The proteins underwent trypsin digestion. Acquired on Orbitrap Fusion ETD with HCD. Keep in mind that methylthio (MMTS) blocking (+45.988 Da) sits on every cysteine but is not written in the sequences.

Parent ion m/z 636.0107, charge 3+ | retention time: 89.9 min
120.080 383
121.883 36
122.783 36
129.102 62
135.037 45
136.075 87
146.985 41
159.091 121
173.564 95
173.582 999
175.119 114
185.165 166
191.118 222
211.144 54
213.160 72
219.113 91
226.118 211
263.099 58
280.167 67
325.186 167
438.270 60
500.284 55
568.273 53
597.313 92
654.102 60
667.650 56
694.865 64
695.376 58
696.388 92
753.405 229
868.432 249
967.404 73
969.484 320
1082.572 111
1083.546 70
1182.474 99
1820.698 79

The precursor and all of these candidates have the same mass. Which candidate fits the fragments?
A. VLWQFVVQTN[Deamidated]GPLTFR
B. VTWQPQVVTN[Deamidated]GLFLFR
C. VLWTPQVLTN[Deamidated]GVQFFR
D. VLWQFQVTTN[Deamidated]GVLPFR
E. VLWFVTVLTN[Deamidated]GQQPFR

(C)
Matched b and y ions stand at 2 for A, 2 for B, 9 for C, 2 for D and 2 for E.

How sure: confident
Peak annotations:
120.080,imm(F)
159.091,imm(W)
175.119,y1
185.165,a2
213.160,b2
226.118,int PQ
325.186,int PQV
438.270,int PQVL
500.284,b4
597.313,y4
694.865,y12-H2O^2+
696.388,y5
753.405,y6
868.432,y7
969.484,y8
1082.572,y9